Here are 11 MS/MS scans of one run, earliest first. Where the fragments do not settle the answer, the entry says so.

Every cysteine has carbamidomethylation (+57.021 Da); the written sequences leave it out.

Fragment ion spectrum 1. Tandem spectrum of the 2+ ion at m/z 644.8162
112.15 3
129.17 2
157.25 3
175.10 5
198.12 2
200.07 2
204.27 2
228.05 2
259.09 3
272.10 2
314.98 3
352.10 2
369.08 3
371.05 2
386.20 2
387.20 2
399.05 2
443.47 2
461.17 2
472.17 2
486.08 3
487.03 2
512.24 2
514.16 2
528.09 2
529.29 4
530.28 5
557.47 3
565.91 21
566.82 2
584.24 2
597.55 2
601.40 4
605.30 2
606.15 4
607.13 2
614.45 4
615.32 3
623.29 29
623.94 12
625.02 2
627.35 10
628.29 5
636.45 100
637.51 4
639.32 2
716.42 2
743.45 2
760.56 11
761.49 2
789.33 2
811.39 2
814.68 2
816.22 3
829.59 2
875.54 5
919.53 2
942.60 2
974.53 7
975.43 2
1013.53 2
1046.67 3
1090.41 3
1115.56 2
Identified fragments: 175.10 (y1 +R); 760.56 (y7); 875.54 (y8 +D); 974.53 (y9 +V); 565.91 (y10²⁺ +R); 529.29 (b4); 942.60 (b8); 157.25 (y1-H2O); 259.09 (y2-NH3); 743.45 (y7-NH3); 512.24 (b4-NH3); 811.39 (b7-NH3); 627.35 (b5-NH3 or y6-H2O); 761.49 (y7 M+1); 975.43 (y9 M+1)
Proposed peptide: [+43.0058]-DRVDDALNATR (80%)

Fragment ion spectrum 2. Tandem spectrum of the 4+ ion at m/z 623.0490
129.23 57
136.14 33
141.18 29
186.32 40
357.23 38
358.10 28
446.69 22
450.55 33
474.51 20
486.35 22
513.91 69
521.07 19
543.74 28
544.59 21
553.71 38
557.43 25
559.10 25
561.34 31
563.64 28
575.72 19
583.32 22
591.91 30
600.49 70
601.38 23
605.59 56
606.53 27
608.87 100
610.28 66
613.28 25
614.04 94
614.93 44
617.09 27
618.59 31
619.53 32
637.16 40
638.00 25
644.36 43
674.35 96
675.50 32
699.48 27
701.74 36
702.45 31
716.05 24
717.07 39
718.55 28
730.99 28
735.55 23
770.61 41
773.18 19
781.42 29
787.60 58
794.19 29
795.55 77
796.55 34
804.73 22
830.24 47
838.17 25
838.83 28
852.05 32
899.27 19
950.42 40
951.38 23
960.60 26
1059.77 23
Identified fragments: 486.35 (y4); 600.49 (y5 +N); 699.48 (y6 +V); 770.61 (y13²⁺); 852.05 (y14²⁺ +Y); 787.60 (b7); 950.42 (b8 +Y); 608.87 (b10²⁺ +HE); 730.99 (b12²⁺ +MI); 838.83 (b14²⁺ +ES); 129.23 (y1-H2O); 583.32 (y5-NH3); 674.35 (b6 or b11²⁺); 701.74 (y12²⁺ or y18³⁺); 795.55 (b13²⁺ or y7-H2O); 618.59 (parent-H2O⁴⁺); 136.14 (imm. Y); 601.38 (y5 M+1); 951.38 (b8 M+1)
Proposed peptide: TREGN[+0.9840]DLYHEMIESNVNKNPK (80%)

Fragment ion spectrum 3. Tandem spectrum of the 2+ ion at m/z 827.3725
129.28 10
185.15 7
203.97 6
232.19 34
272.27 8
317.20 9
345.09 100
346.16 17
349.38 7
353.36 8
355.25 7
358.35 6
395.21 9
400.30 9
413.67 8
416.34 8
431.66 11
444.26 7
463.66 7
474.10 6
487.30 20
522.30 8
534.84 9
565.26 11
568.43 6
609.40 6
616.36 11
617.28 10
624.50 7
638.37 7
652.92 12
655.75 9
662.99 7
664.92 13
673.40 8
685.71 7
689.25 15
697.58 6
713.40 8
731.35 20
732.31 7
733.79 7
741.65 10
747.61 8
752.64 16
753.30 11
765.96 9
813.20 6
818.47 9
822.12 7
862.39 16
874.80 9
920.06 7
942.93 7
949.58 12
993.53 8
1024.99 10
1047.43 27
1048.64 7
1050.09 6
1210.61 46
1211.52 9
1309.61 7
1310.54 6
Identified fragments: 400.30 (y4); 487.30 (y5 +S); 616.36 (y6 +E); 731.35 (y7 +N[+0.9840]); 862.39 (y8 +M); 431.66 (y8²⁺); 1047.43 (y10 +GQ); 1210.61 (y11 +Y); 1309.61 (y12 +V); 747.61 (y14²⁺ +AL); 232.19 (b2 +CA); 345.09 (b3 +L); 444.26 (b4 +V); 713.40 (y7-H2O); 203.97 (a2); 317.20 (a3); 416.34 (a4); 818.47 (parent-H2O²⁺); 732.31 (y7 M+1); 1211.52 (y11 M+1); 1310.54 (y12 M+1)
Proposed peptide: CALVYGQMN[+0.9840]ESPGAR (95%)
Mods: deamidation on N9; Precursor error: +1.1 ppm

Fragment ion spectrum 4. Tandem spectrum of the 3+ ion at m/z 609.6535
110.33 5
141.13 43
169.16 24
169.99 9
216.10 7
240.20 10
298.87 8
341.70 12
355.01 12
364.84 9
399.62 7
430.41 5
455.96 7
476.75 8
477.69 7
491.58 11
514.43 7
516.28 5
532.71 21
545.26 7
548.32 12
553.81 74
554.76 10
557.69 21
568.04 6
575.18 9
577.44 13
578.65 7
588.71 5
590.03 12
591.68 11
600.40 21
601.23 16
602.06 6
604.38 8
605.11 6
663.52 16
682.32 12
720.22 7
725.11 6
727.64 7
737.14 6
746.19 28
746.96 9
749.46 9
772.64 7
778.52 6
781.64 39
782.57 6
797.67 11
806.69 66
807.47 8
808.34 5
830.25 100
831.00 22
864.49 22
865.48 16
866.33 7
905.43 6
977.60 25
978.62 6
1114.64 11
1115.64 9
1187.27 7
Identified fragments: 577.44 (y5); 749.46 (y7 +AT); 864.49 (y8 +D); 977.60 (y9 +L); 1114.64 (y10 +H); 557.69 (y10²⁺); 746.19 (y14²⁺); 781.64 (y15²⁺ +A); 830.25 (y16²⁺ +P); 553.81 (y16³⁺); 169.16 (b2 +PA); 575.18 (b12²⁺); 772.64 (y15-H2O²⁺); 141.13 (a2); 978.62 (y9 M+1); 1115.64 (y10 M+1)
Proposed peptide: PAPAASFAHLDATTTLSR (99%)
Mods: none; Precursor error: +3.5 ppm

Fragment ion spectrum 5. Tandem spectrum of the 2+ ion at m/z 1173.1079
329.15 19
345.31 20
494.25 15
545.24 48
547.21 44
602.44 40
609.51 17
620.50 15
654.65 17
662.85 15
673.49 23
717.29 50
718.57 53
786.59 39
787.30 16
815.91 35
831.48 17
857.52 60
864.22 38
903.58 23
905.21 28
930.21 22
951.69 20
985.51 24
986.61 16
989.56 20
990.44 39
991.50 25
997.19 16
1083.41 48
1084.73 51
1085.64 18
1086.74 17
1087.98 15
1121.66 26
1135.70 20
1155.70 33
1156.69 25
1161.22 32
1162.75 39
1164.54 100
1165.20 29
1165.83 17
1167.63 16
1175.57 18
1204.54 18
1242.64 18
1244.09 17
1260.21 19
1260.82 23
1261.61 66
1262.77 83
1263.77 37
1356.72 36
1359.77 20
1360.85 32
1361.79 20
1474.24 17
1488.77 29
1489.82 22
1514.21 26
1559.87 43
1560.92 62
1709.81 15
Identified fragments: 345.31 (y3 +IGR); 545.24 (y5 +AE); 717.29 (y7 +GD); 903.58 (y9 +AN[+0.9840]); 990.44 (y10 +S); 1204.54 (y12 +TI); 1261.61 (y13 +G); 1360.85 (y14 +V); 1488.77 (y15 +Q); 1559.87 (y16 +A); 930.21 (y19²⁺ +DAI); 329.15 (b3 +KVT); 602.44 (b6 +ASD); 673.49 (b7 +A); 786.59 (b8 +I); 857.52 (b9 +A); 985.51 (b10 +Q); 1084.73 (b11 +V); 1242.64 (b13 +GT); 1164.54 (parent-H2O²⁺); 986.61 (b10 M+1); 991.50 (y10 M+1); 1085.64 (b11 M+1); 1361.79 (y14 M+1); 1489.82 (y15 M+1)
Proposed peptide: KVTASDAIAQVGTISAN[+0.9840]GDAEIGR (85%)
Mods: deamidation on N17; Precursor error: +6.1 ppm

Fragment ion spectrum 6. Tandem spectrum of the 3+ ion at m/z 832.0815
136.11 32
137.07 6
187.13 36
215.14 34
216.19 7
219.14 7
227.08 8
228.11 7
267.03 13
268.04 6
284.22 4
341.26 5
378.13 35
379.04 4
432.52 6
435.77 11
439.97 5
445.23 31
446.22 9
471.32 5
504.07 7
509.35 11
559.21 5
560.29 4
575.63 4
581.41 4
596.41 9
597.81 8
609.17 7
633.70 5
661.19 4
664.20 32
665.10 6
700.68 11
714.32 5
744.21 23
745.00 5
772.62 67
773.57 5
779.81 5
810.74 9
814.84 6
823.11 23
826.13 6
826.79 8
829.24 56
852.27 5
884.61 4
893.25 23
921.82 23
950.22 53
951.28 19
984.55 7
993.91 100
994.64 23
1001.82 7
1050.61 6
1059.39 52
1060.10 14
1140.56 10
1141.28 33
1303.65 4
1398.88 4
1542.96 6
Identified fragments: 445.23 (y5); 714.32 (y8 +GPN[+0.9840]); 435.77 (y9²⁺ +R); 664.20 (y13²⁺); 744.21 (y14²⁺ +C); 772.62 (y15²⁺ +G); 829.24 (y16²⁺ +L); 893.25 (y17²⁺ +Q); 921.82 (y18²⁺ +G); 950.22 (y19²⁺ +G); 993.91 (y20²⁺ +S); 1059.39 (y21²⁺ +M); 215.14 (b2 +TL); 378.13 (b3 +Y); 596.41 (b5 +MS); 984.55 (y20-H2O²⁺); 187.13 (a2); 509.35 (b4 or y10²⁺); 700.68 (y21-H2O³⁺ or y21-NH3³⁺); 1140.56 (y22²⁺ or a11); 826.13 (parent-H2O³⁺); 136.11 (imm. Y); 379.04 (b3 M+1); 446.22 (y5 M+1)
Proposed peptide: TLYMSGGQLGCPIVFRGPN[+0.9840]GAAAR (95%)
Mods: deamidation on N19; Precursor error: -1.2 ppm

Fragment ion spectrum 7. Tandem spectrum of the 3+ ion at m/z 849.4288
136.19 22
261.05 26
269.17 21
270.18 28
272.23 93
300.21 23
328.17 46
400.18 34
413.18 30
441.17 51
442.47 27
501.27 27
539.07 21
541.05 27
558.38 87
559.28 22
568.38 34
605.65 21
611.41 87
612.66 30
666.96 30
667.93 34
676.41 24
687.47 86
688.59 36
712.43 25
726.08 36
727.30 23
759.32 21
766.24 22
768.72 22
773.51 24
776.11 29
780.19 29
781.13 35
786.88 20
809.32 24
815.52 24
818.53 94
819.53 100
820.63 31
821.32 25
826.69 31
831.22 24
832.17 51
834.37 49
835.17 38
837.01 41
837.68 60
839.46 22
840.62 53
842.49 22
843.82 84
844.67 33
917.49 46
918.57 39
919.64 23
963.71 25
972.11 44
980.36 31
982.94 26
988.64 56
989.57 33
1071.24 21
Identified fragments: 272.23 (y2 +PR); 400.18 (y3 +Q); 501.27 (y4 +T); 558.38 (y5 +G); 687.47 (y6 +E); 818.53 (y7 +M); 917.49 (y8 +V); 988.64 (y9 +A); 667.93 (y12²⁺ +SCV); 328.17 (b3 +[+43.0058]-GKV); 441.17 (b4 +I); 611.41 (b6 +GI); 839.46 (b8 +DL); 780.19 (b15²⁺); 815.52 (b16²⁺ +A); 300.21 (a3); 843.82 (parent-H2O³⁺); 559.28 (y5 M+1); 688.59 (y6 M+1); 989.57 (y9 M+1)
Proposed peptide: [+43.0058]-GKVIGIDLGTTNSCVAVMEGTQPR (75%); GK[+43.0058]VIGIDLGTTNSCVAVMEGTQPR (10%)
Localization is not certain.

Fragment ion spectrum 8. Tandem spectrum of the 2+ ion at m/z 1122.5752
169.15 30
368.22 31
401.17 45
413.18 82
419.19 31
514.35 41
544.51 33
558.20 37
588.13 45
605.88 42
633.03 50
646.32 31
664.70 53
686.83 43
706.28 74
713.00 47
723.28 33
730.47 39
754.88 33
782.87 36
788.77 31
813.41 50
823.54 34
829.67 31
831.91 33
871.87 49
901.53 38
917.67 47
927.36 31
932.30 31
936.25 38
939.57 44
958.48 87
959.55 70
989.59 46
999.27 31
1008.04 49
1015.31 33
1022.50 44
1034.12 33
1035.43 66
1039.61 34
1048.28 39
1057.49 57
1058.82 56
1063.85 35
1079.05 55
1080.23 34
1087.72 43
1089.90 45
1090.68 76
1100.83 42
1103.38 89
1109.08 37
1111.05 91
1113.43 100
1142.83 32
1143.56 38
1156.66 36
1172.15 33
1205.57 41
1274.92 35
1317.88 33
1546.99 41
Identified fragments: 419.19 (y3 +PFR); 646.32 (y6 +GVA); 901.53 (y9 +PGT); 958.48 (y10 +G); 1057.49 (y11 +V); 1317.88 (y13 +IM[+15.9949]); 413.18 (b4); 813.41 (b8); 1039.61 (b10 +II); 401.17 (y3-H2O); 1113.43 (parent-H2O²⁺)
Proposed peptide: LPSDPSTDIIM[+15.9949]VGPGTGVAPFR with an M+1 precursor (90%)
Mods: oxidation on M11

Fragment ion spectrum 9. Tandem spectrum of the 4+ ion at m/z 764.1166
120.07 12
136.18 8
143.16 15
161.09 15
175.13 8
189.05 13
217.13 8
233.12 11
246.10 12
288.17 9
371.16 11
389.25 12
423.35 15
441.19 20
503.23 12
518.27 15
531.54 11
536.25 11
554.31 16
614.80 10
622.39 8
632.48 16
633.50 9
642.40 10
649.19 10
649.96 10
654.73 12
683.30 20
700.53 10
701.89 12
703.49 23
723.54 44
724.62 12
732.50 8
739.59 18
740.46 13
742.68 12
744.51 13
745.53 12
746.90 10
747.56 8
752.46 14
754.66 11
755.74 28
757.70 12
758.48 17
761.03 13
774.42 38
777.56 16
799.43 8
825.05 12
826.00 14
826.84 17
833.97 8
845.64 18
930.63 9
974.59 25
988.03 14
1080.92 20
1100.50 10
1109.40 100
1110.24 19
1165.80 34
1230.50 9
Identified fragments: 622.39 (y5); 723.54 (y6 +T); 799.43 (y13²⁺); 930.63 (y15²⁺ +FD); 988.03 (y16²⁺ +D); 1080.92 (y18²⁺ +GE); 189.05 (b2 +ST); 161.09 (a2); 1100.50 (b20-H2O²⁺ or y19-H2O²⁺); 1109.40 (b20²⁺ or y19²⁺); 1165.80 (b21²⁺ or y20²⁺); 120.07 (imm. F); 136.18 (imm. Y); 724.62 (y6 M+1)
Proposed peptide: STNGDTFLGGEDFDN[+0.9840]RVVEYLTAEFKK (50%)

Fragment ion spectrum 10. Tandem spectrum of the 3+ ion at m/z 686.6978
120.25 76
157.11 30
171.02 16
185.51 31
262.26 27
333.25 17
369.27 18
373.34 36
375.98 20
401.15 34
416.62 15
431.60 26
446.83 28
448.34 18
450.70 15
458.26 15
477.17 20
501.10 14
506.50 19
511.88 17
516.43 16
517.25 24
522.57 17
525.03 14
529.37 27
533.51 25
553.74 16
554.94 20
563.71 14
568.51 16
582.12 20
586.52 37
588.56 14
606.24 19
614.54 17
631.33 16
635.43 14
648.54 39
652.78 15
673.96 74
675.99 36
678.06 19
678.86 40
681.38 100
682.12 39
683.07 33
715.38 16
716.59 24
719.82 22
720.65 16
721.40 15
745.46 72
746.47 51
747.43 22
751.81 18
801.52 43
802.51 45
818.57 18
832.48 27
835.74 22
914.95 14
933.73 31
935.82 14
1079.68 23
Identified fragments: none made
Proposed peptide: unknown

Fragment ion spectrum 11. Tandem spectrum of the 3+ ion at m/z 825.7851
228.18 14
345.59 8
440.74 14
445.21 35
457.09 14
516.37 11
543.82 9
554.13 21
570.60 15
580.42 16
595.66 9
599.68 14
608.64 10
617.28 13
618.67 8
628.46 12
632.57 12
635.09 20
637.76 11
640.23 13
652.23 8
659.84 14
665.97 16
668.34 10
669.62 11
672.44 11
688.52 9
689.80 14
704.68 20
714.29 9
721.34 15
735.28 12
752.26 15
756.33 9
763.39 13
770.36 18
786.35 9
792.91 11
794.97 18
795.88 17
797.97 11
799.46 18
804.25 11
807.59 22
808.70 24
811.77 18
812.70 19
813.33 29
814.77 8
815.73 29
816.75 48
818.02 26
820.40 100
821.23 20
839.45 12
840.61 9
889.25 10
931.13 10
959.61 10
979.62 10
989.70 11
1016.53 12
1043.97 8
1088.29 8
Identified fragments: 445.21 (y4); 516.37 (y5 +A); 959.61 (y10); 1016.53 (y11 +G); 989.70 (b9); 543.82 (b10²⁺ +P); 617.28 (b11²⁺ +F); 228.18 (a2)
Proposed peptide: [+43.0058]-VLNAIAQHVPFLLGGSADLAPSNK (40%)

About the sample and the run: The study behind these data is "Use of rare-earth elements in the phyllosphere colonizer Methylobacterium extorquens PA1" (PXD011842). The sample analysed here came from Methylorubrum extorquens PA1. Sample details: strain: PA1; material: bacterial cells; setting: in planta (Arabidopsis thaliana phyllosphere). The proteins were cleaved with trypsin. The instrument was Orbitrap Fusion, and the fragmentation method was HCD. The fragment scans are low resolution (about ±0.5 m/z).